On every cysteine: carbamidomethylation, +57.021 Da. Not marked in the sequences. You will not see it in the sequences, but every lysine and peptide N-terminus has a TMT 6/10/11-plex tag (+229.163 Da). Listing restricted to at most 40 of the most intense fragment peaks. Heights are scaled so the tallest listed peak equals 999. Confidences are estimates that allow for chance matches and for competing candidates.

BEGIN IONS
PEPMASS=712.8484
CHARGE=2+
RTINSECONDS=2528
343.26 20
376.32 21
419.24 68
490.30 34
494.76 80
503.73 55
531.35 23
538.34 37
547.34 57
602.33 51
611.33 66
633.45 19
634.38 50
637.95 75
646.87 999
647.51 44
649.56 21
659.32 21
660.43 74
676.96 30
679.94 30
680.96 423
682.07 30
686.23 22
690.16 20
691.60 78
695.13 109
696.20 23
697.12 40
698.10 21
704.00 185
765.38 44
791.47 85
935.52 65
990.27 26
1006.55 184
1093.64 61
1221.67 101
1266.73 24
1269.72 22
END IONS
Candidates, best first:
  ITSEMGSASQAN: 0.99
Modified residues: only the fixed ones
Mass error: +0.5 ppm
Explained intensity: 29%
Protein's organism: Homo sapiens
Measured neutral mass: 1423.682 Da
Peak assignments:
b(1)	343.26
y(4)	419.24
y(5)	490.30
b(3)	531.35
y(7)	634.38
b(4)	660.43
p-H2O 2+	704.00
y(8)	765.38
b(5)	791.47
b(7)	935.52
b(8)	1006.55
b(9)	1093.64
b(10)	1221.67

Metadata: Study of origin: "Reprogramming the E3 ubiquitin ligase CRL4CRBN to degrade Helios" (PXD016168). The sample originates from Homo sapiens. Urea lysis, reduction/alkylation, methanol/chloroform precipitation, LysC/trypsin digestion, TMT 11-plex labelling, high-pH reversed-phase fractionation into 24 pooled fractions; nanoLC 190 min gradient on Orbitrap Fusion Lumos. Sample conditions: run type: fraction series; strain: Jurkat; material: cells; health: T-cell acute lymphoblastic leukemia cell line; time: 4 hours; tmt channels: vehicle (DMSO) x3, ALV1 1 µM, ALV2 1 µM; fraction: 15. Proteolysis was carried out with trypsin. Instrument and fragmentation method: Orbitrap Fusion Lumos, CID. Low-resolution MS/MS; allow 0.5 m/z on fragment masses.